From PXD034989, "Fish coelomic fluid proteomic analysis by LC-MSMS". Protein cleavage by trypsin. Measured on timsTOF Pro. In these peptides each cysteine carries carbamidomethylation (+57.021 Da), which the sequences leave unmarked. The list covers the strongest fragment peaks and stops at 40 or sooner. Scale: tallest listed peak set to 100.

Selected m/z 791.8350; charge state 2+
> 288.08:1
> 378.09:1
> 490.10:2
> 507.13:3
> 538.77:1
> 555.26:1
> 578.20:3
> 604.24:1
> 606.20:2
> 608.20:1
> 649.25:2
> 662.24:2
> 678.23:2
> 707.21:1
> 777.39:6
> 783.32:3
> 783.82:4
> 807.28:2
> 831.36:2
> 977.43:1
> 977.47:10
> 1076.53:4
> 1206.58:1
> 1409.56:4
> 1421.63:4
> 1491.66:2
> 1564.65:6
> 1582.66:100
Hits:
  CGCEVAECKDNIK (0.90)
Mods: only the fixed ones
Theoretical neutral mass: 1581.6585 Da
Precursor error: -2.0 ppm
Cleavages seen: 5 of 12
Protein match: CTCK domain-containing protein (A0A8C9X9N3)
Observed mass: 1581.655 Da
Peak annotations: 1582.66 [precursor], 977.47 [y8], 777.39 [y6], 1076.53 [y9], 783.82 [precursor-NH3++ 13C], 507.13 [b4], 783.32 [precursor-NH3++], 578.20 [a5], 606.20 [b5], 662.24 [b11++], 538.77 [y9++], 378.09 [b3]